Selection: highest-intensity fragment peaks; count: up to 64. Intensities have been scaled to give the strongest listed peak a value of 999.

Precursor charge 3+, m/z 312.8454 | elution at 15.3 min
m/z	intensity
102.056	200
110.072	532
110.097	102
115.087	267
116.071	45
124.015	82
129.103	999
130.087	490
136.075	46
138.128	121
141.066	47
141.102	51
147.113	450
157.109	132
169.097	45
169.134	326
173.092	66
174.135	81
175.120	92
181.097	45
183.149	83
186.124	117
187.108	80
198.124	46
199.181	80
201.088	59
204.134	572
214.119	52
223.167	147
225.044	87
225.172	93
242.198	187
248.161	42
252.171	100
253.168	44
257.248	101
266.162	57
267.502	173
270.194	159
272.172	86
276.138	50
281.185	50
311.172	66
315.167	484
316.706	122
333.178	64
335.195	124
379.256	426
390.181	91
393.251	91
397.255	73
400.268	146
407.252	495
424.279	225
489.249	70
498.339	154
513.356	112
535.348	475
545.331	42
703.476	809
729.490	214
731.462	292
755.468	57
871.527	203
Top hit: M(+15.99)KNVISTK
Estimated probability: 0.90
Modifications: oxidation on M1; Elemental formula: C39H73N11O13S; Matched intensity: 21%; Bond coverage: 6 of 7; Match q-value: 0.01; Protein: Ketoacid-binding protein (yjgF, A0A0B7GPA7); Neutral mass: 935.514 Da
Ions assigned:
m/z 116.071: y2-NH3++
m/z 129.103: y1-H2O
m/z 130.087: y1-NH3
m/z 147.113: y1
m/z 248.161: y2
m/z 276.138: b2
m/z 335.195: y3
m/z 390.181: b3
m/z 489.249: b4

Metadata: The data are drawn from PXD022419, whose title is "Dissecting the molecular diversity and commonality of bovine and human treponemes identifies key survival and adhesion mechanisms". Sample details: material: cell pellet. The digestion used trypsin. The experiment used Q Exactive as its mass spectrometer.